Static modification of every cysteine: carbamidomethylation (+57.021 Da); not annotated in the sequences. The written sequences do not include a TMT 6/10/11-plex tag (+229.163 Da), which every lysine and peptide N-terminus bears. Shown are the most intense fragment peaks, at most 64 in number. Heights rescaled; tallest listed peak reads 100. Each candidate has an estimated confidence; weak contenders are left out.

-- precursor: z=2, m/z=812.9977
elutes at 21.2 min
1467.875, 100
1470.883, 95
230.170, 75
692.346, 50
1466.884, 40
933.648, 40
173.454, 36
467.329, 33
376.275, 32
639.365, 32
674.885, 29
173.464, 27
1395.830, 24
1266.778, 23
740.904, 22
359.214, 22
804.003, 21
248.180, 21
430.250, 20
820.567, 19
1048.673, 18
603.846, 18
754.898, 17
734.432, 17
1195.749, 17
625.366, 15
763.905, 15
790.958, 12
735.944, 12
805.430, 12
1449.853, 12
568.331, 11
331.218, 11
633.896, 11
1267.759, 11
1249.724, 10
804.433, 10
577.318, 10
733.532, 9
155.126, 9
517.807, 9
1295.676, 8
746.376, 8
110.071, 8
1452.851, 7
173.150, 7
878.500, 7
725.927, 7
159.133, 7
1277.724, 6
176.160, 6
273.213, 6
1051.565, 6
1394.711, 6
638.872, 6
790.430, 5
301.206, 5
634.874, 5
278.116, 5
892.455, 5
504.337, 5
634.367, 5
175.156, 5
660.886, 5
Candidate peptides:
- EAFDISKK: confident
Modified residues: only the fixed ones; Calculated mass: 1623.9804 Da; Bonds covered: 7 of 7; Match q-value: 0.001; Precursor neutral mass: 1623.981 Da; Termini: one end was not made by the enzyme; Order taken from the database: none
Identified fragments:
1467.875, 100 (?)
1470.883, 95 (?)
230.170, 75 (whole tag)
692.346, 50 (b(4))
1466.884, 40 (?)
933.648, 40 (y(4))
173.454, 36 (?)
467.329, 33 (y(4) 2+)
376.275, 32 (y(1))
639.365, 32 (?)
674.885, 29 (?)
173.464, 27 (?)
1395.830, 24 (?)
1266.778, 23 (y(7))
740.904, 22 (?)
359.214, 22 (b(1))
804.003, 21 (p-H2O 2+)
248.180, 21 (?)
430.250, 20 (b(2))
820.567, 19 (y(3))
1048.673, 18 (y(5))
603.846, 18 (?)
754.898, 17 (?)
734.432, 17 (?)
1195.749, 17 (y(6))
625.366, 15 (b(7) 2+)
763.905, 15 (?)
790.958, 12 (?)
735.944, 12 (?)
805.430, 12 (b(5))
1449.853, 12 (?)
568.331, 11 (?)
331.218, 11 (a(1))
633.896, 11 (y(7) 2+)
1267.759, 11 (?)
1249.724, 10 (b(7))
804.433, 10 (?)
577.318, 10 (b(3))
733.532, 9 (y(2))
155.126, 9 (?)
517.807, 9 (?)
1295.676, 8 (?)
746.376, 8 (?)
110.071, 8 (?)
1452.851, 7 (?)
173.150, 7 (?)
878.500, 7 (?)
725.927, 7 (?)
159.133, 7 (?)
1277.724, 6 (?)
176.160, 6 (?)
273.213, 6 (?)
1051.565, 6 (?)
1394.711, 6 (?)
638.872, 6 (?)
790.430, 5 (?)
301.206, 5 (?)
634.874, 5 (?)
278.116, 5 (?)
892.455, 5 (b(6))
504.337, 5 (?)
634.367, 5 (?)
175.156, 5 (?)
660.886, 5 (?)

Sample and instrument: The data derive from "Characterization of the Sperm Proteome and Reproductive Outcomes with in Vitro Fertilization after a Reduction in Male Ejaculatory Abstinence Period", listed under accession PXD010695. Species of origin: Homo sapiens. The sample: material: sperm from semen; clinical group: normal. Digest: trypsin. Mass spectrometer: Orbitrap Fusion. Fragmentation method: HCD.